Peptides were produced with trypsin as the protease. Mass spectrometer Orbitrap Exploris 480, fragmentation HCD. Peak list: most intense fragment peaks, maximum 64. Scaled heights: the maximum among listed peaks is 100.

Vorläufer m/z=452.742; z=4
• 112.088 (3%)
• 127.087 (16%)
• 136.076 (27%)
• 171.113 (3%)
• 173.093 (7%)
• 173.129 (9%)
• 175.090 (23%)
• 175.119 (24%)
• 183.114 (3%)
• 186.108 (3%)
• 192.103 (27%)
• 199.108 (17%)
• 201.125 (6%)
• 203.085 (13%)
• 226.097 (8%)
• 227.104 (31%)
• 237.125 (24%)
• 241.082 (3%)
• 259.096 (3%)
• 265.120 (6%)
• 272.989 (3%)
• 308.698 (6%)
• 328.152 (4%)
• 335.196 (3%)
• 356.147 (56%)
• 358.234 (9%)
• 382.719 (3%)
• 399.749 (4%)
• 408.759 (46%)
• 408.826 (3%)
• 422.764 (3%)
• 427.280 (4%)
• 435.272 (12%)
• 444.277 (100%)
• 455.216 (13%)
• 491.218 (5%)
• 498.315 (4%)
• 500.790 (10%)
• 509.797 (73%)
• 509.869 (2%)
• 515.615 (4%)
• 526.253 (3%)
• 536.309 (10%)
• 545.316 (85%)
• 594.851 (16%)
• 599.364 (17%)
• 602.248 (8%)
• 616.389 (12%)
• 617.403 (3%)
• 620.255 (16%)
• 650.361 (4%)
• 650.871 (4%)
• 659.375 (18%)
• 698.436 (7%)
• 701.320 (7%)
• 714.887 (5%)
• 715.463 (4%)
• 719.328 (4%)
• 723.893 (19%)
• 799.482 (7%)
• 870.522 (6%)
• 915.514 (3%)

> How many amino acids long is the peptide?
16 residues long.

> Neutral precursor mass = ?
By the relation M = (m/z − 1.00728) × 4, M is 1806.939 Da.

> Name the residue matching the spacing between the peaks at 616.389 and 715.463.
A difference of 99.074 is observed; it matches valine (V), residue mass 99.068.

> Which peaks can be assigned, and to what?
175.12: y1; 616.39: y5; 308.70: y5++; 715.46: y6; 358.23: y6++; 408.76: y7++; 444.28: y8++; 509.80: y9++; 545.32: y10++; 594.85: y11++; 659.38: y12++; 723.89: y13++; 265.12: b2; 491.22: b4; 620.26: b5; 719.33: b6; 427.28: y3-NH3; 498.32: y4-NH3; 599.36: y5-NH3; 698.44: y6-NH3; 799.48: y7-NH3; 399.75: y7-H2O++; 870.52: y8-NH3; 435.27: y8-H2O++; 500.79: y9-H2O++; 536.31: y10-H2O++; 650.36: y12-H2O++; 714.89: y13-H2O++; 602.25: b5-H2O; 701.32: b6-H2O; 237.13: a2; 171.11: int VA; 173.09: int AT; 173.13: int TV-CO; 175.09: int AM-CO; 183.11: int TV-H2O; 199.11: int TP; 201.13: int TV; 203.09: int AM; 227.10: int PE; 328.15: int TPE; 356.15: int PEE; 455.22: int PEEV; 526.25: int PEEVA; 112.09: R-NH3 immonium; 136.08: Y immonium

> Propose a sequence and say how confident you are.
YTPEEVAMATVTALRR
P(correct): 0.99

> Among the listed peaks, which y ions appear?
y1, y5, y6, y7, y8, y9, y10, y11, y12 and y13.

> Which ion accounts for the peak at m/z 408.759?
Ion: y7++. m/z: 408.759. Corresponds to the last 7 residues (TVTALRR), charge 2+.

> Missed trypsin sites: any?
Total missed: 1 (after R15).